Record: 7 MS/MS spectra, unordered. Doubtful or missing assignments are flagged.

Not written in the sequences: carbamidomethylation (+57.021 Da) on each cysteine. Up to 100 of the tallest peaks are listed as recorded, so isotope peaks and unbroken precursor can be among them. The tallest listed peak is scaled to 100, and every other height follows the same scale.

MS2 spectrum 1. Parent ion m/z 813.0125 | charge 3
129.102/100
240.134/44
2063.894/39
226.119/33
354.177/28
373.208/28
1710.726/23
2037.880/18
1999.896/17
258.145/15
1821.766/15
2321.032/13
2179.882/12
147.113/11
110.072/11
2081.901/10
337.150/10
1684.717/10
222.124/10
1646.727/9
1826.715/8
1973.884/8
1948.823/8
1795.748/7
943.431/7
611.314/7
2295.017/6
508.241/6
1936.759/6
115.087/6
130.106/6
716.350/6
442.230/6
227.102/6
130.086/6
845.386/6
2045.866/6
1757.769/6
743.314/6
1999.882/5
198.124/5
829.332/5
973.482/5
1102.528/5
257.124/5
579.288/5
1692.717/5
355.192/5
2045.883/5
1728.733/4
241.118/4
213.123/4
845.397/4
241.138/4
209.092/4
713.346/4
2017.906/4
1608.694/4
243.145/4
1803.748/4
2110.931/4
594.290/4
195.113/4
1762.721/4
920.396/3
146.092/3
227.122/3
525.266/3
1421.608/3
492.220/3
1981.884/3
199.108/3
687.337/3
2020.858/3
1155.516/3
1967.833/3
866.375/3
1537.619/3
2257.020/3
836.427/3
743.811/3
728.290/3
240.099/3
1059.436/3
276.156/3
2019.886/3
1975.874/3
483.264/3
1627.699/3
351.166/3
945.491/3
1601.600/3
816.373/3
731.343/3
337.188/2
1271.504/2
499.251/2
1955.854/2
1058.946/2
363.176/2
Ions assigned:
m/z 147.113: y1
m/z 276.156: y2
m/z 373.208: y3
m/z 728.290: y6
m/z 829.332: y7
m/z 1601.600: y13
m/z 1826.715: y15
m/z 2179.882: y18
m/z 258.145: b2
m/z 611.314: b5
m/z 836.427: b7
m/z 973.482: b8
m/z 1102.528: b9
m/z 1608.694: b13
m/z 129.102: y1-H2O
m/z 130.086: y1-NH3
m/z 442.230: y4-H3PO4
m/z 1271.504: y11-CH4SO
m/z 1728.733: y15-H3PO4
m/z 1762.721: y15-CH4SO
m/z 1936.759: y16-H2O
m/z 2081.901: y18-H3PO4
m/z 240.134: b2-H2O
m/z 241.118: b2-NH3
m/z 337.188: b3-H2O
m/z 594.290: b5-NH3
m/z 1692.717: b14-NH3
m/z 2063.894: b18-H3PO4
m/z 945.491: a8
m/z 354.177: internal PQQ
m/z 363.176: internal PQH
m/z 492.220: internal PQHE
m/z 579.288: internal PQQPQ
m/z 716.350: internal PQQPQH
m/z 110.072: H immonium
m/z 130.106: y1-H2O M+1
m/z 241.138: b2-H2O M+1
Match: KEPQQPQHEM(ox)ETETSTS(ph)PEK, probability 0.90; else KEPQQPQHEM(ox)ETETS(ph)TSPEK, probability 0.05
PTMs: oxidation on M10 and phosphorylation on S17
Monoisotopic mass: 2436.0152 Da
Intensity explained: 53%
Bonds covered: 10 of 19
Precursor neutral mass: 2436.016 Da
Order taken from the database: K1-E2, P3-Q5, P6-Q7, M10-E13, S15-S17

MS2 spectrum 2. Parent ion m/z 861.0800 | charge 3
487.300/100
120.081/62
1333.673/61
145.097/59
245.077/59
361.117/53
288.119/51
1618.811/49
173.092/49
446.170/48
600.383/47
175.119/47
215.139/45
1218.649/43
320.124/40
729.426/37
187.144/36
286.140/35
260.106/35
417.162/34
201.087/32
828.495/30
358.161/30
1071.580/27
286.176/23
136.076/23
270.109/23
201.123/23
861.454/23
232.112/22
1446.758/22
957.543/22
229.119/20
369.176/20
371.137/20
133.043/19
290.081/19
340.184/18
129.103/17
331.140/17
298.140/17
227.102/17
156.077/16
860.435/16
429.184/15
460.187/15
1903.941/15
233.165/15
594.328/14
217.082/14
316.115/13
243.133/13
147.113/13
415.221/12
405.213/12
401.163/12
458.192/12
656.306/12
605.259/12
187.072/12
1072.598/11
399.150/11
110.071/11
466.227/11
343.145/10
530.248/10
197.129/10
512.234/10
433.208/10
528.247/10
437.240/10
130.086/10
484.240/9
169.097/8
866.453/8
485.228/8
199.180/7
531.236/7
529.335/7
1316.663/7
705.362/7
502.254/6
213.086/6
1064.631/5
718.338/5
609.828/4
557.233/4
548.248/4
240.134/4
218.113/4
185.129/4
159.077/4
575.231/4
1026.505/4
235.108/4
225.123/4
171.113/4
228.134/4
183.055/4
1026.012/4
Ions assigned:
m/z 175.119: y1
m/z 487.300: y4
m/z 600.383: y5
m/z 729.426: y6
m/z 828.495: y7
m/z 957.543: y8
m/z 1071.580: y9
m/z 1218.649: y10
m/z 609.828: y10^2
m/z 1333.673: y11
m/z 1446.758: y12
m/z 1618.811: y14
m/z 866.453: y15^2
m/z 1903.941: y17
m/z 1026.012: y18^2
m/z 173.092: b2
m/z 288.119: b3
m/z 417.162: b4
m/z 530.248: b5
m/z 270.109: b3-H2O
m/z 399.150: b4-H2O
m/z 512.234: b5-H2O
m/z 145.097: a2
m/z 502.254: a5
m/z 159.077: internal AD-CO
m/z 171.113: internal IG
m/z 187.072: internal AD
m/z 201.123: internal DI-CO
m/z 215.139: internal EL-CO
m/z 217.082: internal DE-CO
m/z 225.123: internal EL-H2O
m/z 229.119: internal DI
m/z 243.133: internal EL
m/z 245.077: internal DE
m/z 286.140: internal GDI
m/z 316.115: internal ADE
m/z 320.124: internal FGD
m/z 340.184: internal ELP
m/z 358.161: internal DEL
m/z 433.208: internal LFGD
m/z 120.081: F immonium
m/z 1026.505: y18^2 M+1
Match: TADELFGDIGDIDFNEVELPSKR as its M+1 isotope, probability 0.90
PTMs: none
Monoisotopic mass: 2579.2391 Da
Intensity explained: 59%
Bonds covered: 17 of 22
Precursor neutral mass: 2580.218 Da (M+1 peak)
Order taken from the database: T1-A2, G7-D8, G10-D11, P20-K22

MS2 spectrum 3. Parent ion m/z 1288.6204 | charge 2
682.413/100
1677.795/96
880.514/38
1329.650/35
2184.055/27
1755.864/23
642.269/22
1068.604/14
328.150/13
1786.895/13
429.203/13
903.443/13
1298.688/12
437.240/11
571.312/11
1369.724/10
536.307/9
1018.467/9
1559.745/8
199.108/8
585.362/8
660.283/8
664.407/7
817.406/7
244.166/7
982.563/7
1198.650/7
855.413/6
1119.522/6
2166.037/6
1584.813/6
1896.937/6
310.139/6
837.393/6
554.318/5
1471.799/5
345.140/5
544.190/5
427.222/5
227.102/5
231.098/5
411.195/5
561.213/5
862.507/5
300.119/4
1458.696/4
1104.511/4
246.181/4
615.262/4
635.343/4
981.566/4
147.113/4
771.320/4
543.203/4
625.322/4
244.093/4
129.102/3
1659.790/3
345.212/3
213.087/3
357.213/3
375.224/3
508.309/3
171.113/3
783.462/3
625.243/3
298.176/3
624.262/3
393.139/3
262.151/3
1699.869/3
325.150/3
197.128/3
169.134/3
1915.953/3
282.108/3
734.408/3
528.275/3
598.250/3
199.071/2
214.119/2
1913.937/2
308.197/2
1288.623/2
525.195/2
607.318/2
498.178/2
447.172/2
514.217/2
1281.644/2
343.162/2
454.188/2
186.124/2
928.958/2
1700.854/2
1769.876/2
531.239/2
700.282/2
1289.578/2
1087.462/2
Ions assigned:
m/z 147.113: y1
m/z 246.181: y2
m/z 375.224: y3
m/z 585.362: y5
m/z 682.413: y6
m/z 783.462: y7
m/z 880.514: y8
m/z 981.566: y9
m/z 1068.604: y10
m/z 1298.688: y12
m/z 1369.724: y13
m/z 1584.813: y15
m/z 1913.937: y18
m/z 447.172: b4
m/z 561.213: b5
m/z 660.283: b6
m/z 129.102: y1-H2O
m/z 357.213: y3-H2O
m/z 664.407: y6-H2O
m/z 862.507: y8-H2O
m/z 199.071: b2-H2O
m/z 300.119: b3-H2O
m/z 543.203: b5-H2O
m/z 544.190: b5-NH3
m/z 642.269: b6-H2O
m/z 771.320: b7-NH3
m/z 308.197: internal PPL
m/z 325.150: internal ENV-H2O
m/z 343.162: internal ENV
m/z 345.140: internal TEN
m/z 437.240: internal PPLE
m/z 536.307: internal PPLEV
m/z 635.343: internal PTPPLE
m/z 982.563: y9 M+1
Match: ESTENVQSNNTATESTPTPPLEVK as its M+3 isotope, probability 0.98
PTMs: none
Monoisotopic mass: 2572.2140 Da
Intensity explained: 42%
Bonds covered: 15 of 23
Precursor neutral mass: 2575.226 Da (M+3 peak)
Order taken from the database: E1-E4, Q7-N9, N10-T11, T13-E14, P20-L21

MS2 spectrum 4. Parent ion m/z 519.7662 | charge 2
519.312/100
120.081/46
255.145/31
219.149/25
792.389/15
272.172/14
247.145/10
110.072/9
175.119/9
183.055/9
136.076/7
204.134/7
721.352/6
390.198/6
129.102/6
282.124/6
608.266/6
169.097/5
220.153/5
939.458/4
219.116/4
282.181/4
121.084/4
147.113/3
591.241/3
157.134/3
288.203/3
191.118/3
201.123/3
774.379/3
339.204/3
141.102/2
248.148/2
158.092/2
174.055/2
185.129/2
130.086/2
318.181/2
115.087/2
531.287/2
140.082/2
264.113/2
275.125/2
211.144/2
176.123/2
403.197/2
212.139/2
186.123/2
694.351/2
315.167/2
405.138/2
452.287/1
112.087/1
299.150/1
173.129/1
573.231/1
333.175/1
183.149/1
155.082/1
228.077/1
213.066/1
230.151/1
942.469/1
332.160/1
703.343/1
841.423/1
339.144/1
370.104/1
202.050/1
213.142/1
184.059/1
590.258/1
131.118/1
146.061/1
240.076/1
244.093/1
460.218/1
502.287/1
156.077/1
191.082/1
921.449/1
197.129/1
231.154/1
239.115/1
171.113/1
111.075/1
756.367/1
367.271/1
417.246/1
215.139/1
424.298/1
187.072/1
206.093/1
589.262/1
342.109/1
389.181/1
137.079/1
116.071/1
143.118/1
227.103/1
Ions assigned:
m/z 147.113: y1
m/z 204.134: y2
m/z 333.175: y3
m/z 390.198: y4
m/z 608.266: y5
m/z 721.352: y6
m/z 792.389: y7
m/z 939.458: y8
m/z 247.145: b2
m/z 318.181: b3
m/z 129.102: y1-H2O
m/z 130.086: y1-NH3
m/z 186.123: y2-H2O
m/z 315.167: y3-H2O
m/z 590.258: y5-H2O
m/z 591.241: y5-NH3
m/z 703.343: y6-H2O
m/z 774.379: y7-H2O
m/z 921.449: y8-H2O
m/z 219.149: a2
m/z 157.134: internal AL-CO
m/z 185.129: internal AL
m/z 187.072: internal GE
m/z 244.093: internal GEG
m/z 332.160: internal LW(diox)
m/z 389.181: internal LW(diox)G
m/z 403.197: internal ALW(diox)
m/z 405.138: internal W(diox)GE
m/z 460.218: internal ALW(diox)G
m/z 120.081: F immonium
m/z 121.084: F immonium M+1
m/z 220.153: a2 M+1
m/z 248.148: b2 M+1
Match: VFALW(diox)GEGK, probability 0.90
PTMs: dioxidation on W5
Monoisotopic mass: 1037.5182 Da
Intensity explained: 39%
Bonds covered: 8 of 8
Precursor neutral mass: 1037.518 Da
Order taken from the database: none

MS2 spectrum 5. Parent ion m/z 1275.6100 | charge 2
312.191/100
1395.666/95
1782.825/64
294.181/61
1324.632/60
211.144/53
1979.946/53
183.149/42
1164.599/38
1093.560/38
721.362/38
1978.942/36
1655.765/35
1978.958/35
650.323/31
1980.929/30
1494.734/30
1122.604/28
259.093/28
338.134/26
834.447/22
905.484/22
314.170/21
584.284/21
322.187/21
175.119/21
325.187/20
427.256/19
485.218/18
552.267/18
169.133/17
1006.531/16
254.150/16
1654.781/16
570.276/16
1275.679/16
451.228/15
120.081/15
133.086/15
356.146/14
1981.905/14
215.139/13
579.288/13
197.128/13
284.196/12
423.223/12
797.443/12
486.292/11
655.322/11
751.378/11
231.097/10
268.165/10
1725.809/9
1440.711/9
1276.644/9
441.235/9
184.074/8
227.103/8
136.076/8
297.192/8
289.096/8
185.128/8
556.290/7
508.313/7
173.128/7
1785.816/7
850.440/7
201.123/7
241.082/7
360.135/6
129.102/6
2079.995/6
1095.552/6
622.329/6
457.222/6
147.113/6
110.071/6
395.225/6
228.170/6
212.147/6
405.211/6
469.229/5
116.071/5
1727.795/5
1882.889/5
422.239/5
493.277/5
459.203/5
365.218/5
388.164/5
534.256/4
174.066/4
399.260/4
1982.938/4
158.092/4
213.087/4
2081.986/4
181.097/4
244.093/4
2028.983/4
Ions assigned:
m/z 175.119: y1
m/z 322.187: y2
m/z 451.228: y3
m/z 579.288: y4
m/z 650.323: y5
m/z 721.362: y6
m/z 834.447: y7
m/z 905.484: y8
m/z 1006.531: y9
m/z 1093.560: y10
m/z 1164.599: y11
m/z 1324.632: y12
m/z 1395.666: y13
m/z 1494.734: y14
m/z 1654.781: y15
m/z 1725.809: y16
m/z 1782.825: y17
m/z 1978.942: y19
m/z 2079.995: y20
m/z 259.093: b2
m/z 356.146: b3
m/z 469.229: b4
m/z 570.276: b5
m/z 158.092: y1-NH3
m/z 241.082: b2-H2O
m/z 338.134: b3-H2O
m/z 552.267: b5-H2O
m/z 231.097: a2
m/z 441.235: a4
m/z 169.133: internal PV-CO
m/z 183.149: internal PL-CO
m/z 185.128: internal AL
m/z 197.128: internal PV
m/z 211.144: internal PL
m/z 215.139: internal LT
m/z 227.103: internal EP
m/z 254.150: internal PVG
m/z 289.096: internal GAC
m/z 294.181: internal PLT-H2O
m/z 312.191: internal PLT
m/z 325.187: internal PVGA
m/z 388.164: internal VGAC
m/z 485.218: internal PVGAC
m/z 508.313: internal PLTPV
m/z 584.284: internal PVGACV
m/z 120.081: F immonium
m/z 212.147: internal PL M+1
m/z 1979.946: y19 M+1
Match: EEPLTPVGACVACASTALAAQEFR as its M+2 isotope, probability 0.99
PTMs: only the fixed ones
Monoisotopic mass: 2547.2098 Da
Intensity explained: 71%
Bonds covered: 21 of 23
Precursor neutral mass: 2549.205 Da (M+2 peak)
Order taken from the database: P6-V7

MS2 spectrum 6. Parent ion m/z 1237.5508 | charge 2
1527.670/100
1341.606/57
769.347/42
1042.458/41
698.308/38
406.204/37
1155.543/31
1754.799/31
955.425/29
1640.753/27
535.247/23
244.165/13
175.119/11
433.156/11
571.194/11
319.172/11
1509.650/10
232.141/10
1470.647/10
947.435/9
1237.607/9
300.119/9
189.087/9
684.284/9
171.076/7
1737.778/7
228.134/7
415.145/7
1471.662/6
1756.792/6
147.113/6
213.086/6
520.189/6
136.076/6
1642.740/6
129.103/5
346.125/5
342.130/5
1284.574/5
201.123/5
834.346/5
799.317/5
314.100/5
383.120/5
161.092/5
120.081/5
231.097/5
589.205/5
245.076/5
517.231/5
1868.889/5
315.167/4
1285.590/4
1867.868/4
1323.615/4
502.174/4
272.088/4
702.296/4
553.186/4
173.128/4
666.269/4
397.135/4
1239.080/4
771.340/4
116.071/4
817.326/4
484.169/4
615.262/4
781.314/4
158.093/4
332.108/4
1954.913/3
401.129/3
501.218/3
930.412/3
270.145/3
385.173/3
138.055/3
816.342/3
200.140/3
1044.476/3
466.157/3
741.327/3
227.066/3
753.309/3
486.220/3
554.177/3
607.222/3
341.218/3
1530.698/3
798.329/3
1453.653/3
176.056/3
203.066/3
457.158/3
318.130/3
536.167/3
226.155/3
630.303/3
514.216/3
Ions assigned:
m/z 175.119: y1
m/z 232.141: y2
m/z 319.172: y3
m/z 406.204: y4
m/z 535.247: y5
m/z 698.308: y6
m/z 769.347: y7
m/z 955.425: y8
m/z 1042.458: y9
m/z 1155.543: y10
m/z 1284.574: y11
m/z 1341.606: y12
m/z 1470.647: y13
m/z 1527.670: y14
m/z 1640.753: y15
m/z 1754.799: y16
m/z 1867.868: y17
m/z 1954.913: y18
m/z 189.087: b2
m/z 318.130: b3
m/z 433.156: b4
m/z 520.189: b5
m/z 607.222: b6
m/z 834.346: b8
m/z 947.435: b9
m/z 158.093: y1-NH3
m/z 517.231: y5-H2O
m/z 1509.650: y14-H2O
m/z 1737.778: y16-NH3
m/z 171.076: b2-H2O
m/z 300.119: b3-H2O
m/z 415.145: b4-H2O
m/z 502.174: b5-H2O
m/z 589.205: b6-H2O
m/z 702.296: b7-H2O
m/z 816.342: b8-H2O
m/z 817.326: b8-NH3
m/z 930.412: b9-NH3
m/z 161.092: a2
m/z 173.128: internal SL-CO
m/z 200.140: internal LN-CO
m/z 201.123: internal SL
m/z 203.066: internal DS
m/z 213.086: internal TE-H2O
m/z 227.066: internal ED-H2O
m/z 228.134: internal LN
m/z 231.097: internal TE
m/z 245.076: internal ED
m/z 314.100: internal EDS-H2O
m/z 315.167: internal SLN
m/z 332.108: internal EDS
m/z 341.218: internal LNL
m/z 346.125: internal TED
m/z 136.076: Y immonium
m/z 1471.662: y13 M+1
Match: STEDSSLNLGEGELSWAYESSGR, probability 0.99
PTMs: none
Monoisotopic mass: 2473.0881 Da
Intensity explained: 78%
Bonds covered: 21 of 22
Precursor neutral mass: 2473.087 Da
Order taken from the database: S1-T2

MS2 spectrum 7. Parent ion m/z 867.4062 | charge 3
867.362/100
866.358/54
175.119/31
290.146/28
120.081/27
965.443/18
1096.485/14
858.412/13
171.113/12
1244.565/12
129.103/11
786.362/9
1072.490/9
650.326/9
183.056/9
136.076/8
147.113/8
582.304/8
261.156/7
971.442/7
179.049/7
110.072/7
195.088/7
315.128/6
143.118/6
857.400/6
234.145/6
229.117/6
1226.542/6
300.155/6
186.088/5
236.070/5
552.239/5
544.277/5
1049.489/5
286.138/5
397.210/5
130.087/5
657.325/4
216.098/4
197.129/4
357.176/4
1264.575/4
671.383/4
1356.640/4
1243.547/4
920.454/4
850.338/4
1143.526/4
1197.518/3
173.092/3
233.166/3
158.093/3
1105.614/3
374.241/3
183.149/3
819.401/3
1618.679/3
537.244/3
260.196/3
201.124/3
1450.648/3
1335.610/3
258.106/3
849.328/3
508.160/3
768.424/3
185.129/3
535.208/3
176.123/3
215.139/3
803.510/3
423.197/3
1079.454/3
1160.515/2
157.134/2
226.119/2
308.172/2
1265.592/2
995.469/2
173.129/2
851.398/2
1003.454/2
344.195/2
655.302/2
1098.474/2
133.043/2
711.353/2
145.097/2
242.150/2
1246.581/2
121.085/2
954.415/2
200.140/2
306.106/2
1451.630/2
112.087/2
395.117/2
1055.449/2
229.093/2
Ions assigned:
m/z 147.113: y1
m/z 261.156: y2
m/z 374.241: y3
m/z 657.325: y6
m/z 786.362: y7
m/z 857.400: y8
m/z 971.442: y9
m/z 1072.490: y10
m/z 1143.526: y11
m/z 1244.565: y12
m/z 195.088: b2
m/z 308.172: b3
m/z 423.197: b4
m/z 537.244: b5
m/z 650.326: b6
m/z 851.398: b8
m/z 965.443: b9
m/z 1096.485: b10
m/z 1243.547: b11
m/z 1356.640: b12
m/z 129.103: y1-H2O
m/z 130.087: y1-NH3
m/z 954.415: y9-NH3
m/z 1079.454: b10-NH3
m/z 300.155: internal GEL
m/z 315.128: internal NAE
m/z 357.176: internal ELN
m/z 110.072: H immonium
m/z 120.081: F immonium
m/z 121.085: F immonium M+1
Match: GHLDNISNNMFITATNAEN(-nh3)GELNK, probability 0.70; else something else, probability 0.30
Precursor neutral mass: 2599.197 Da

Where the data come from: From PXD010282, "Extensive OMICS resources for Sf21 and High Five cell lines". Species in the dataset: Spodoptera frugiperda and Trichoplusia ni. Proteolysis: trypsin. Note that fragments of known charge are reported as if singly charged.